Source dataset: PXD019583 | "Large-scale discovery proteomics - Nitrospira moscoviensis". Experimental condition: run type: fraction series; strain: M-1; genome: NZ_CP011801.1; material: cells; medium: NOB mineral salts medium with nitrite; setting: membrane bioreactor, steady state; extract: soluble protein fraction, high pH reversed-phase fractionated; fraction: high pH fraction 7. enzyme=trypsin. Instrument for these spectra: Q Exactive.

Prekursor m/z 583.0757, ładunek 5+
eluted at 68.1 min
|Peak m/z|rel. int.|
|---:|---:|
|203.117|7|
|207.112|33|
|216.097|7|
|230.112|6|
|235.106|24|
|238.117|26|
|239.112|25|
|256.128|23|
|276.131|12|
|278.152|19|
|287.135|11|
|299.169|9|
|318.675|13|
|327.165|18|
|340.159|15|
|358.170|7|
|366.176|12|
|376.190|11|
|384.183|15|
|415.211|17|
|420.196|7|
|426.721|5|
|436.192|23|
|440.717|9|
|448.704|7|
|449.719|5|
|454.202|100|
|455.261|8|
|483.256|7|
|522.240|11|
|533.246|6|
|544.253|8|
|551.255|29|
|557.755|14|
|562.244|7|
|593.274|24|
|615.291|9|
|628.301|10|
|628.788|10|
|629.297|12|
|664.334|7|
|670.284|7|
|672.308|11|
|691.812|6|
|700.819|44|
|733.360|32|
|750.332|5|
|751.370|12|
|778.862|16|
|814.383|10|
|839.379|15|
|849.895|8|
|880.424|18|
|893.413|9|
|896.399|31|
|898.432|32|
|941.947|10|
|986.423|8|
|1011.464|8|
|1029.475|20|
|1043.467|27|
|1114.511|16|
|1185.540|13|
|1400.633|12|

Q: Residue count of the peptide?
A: Its length is 29 residues.

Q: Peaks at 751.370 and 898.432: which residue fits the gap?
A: Measured gap 147.062 versus residue mass 147.068: a match to phenylalanine (F).

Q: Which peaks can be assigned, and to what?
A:
- 207.112: internal-SF-CO
- 216.097: internal-TN
- 230.112: internal-SAA
- 235.106: internal-SF
- 238.117: internal-PSA-H2O
- 239.112: b2
- 256.128: internal-PSA
- 276.131: b5²⁺
- 278.152: y2
- 287.135: internal-SAAG
- 299.169: internal-AAGV
- 327.165: internal-PSAA
- 340.159: b3
- 376.190: b7²⁺
- 384.183: internal-PSAAG
- 415.211: y3
- 420.196: y7²⁺
- 436.192: b4-H2O
- 440.717: b8-H2O²⁺
- 448.704: y8²⁺
- 449.719: b8²⁺
- 454.202: b4
- 483.256: internal-PSAAGV
- 522.240: y9²⁺
- 533.246: b5-H2O
- 544.253: y4
- 551.255: b5
- 557.755: y10²⁺
- 593.274: y11²⁺
- 615.291: y5
- 628.301: y20³⁺
- 628.788: y12²⁺
- 664.334: b6
- 672.308: y13²⁺
- 691.812: y14-H2O²⁺
- 700.819: y14²⁺
- 733.360: b7-H2O
- 751.370: b7
- 778.862: y16²⁺
- 814.383: y17²⁺
- 839.379: y7
- 849.895: y18²⁺
- 880.424: b8-H2O
- 893.413: y19²⁺
- 896.399: y8
- 898.432: b8
- 941.947: y20²⁺
- 1011.464: b9-H2O
- 1029.475: b9
- 1043.467: y9
- 1114.511: y10
- 1185.540: y11
- 1400.633: y14

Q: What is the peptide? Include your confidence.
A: THTNPLSFMPSAAGVGSAAAFGHSAEHMK, 0.99

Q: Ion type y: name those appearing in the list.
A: y2, y3, y4, y5, y7, y8, y9, y10, y11, y12, y13, y14, y16, y17, y18, y19 and y20.

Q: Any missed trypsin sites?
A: No missed sites.